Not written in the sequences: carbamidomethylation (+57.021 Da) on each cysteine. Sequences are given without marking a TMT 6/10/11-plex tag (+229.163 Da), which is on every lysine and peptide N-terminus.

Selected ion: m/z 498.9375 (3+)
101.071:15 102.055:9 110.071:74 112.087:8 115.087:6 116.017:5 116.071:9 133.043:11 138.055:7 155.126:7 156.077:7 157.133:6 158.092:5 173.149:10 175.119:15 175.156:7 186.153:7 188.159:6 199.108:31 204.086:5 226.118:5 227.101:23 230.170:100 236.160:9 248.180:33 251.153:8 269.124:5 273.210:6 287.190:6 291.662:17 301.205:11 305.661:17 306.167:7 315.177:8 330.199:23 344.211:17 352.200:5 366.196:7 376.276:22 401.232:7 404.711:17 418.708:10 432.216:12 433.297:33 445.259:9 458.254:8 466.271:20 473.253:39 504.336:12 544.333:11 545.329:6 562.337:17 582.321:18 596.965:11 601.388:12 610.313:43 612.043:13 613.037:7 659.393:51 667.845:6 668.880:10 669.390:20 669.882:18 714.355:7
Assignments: 376.276 = y1 +K, 433.297 = y2 +G, 562.337 = y3 +E, 659.393 = y4 +P, 330.199 = y4(2+), 344.211 = b1 +N, 473.253 = b2 +E, 610.313 = b3 +H, 305.661 = b3(2+), 418.708 = b5(2+) +PE, 544.333 = y3-18, 445.259 = a2, 582.321 = a3, 102.055 = Imm-E, 110.071 = Imm-H, 230.170 = cleaved tag
Call: NEHPEPEGK
Conf.: high
Modifications: only the fixed ones; Monoisotopic mass: 1493.7880 Da; Error: +1.8 ppm; Bond coverage: 7 of 8; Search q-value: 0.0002; Neutral mass: 1493.791 Da; Termini: one end was not made by the enzyme; Order not fixed by the main ion series: P4-E5

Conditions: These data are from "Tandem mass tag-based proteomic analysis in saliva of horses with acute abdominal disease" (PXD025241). The sample comes from Equus caballus. The study asks how the salivary proteome of horses changes with acute abdominal disease, to find possible biomarkers. Saliva from diseased horses and healthy horses was labelled with TMT 6-plex and run in multiplexed sets, each containing a pooled internal standard. Proteins were proteolysed with trypsin. The measurements were made on Q Exactive Plus.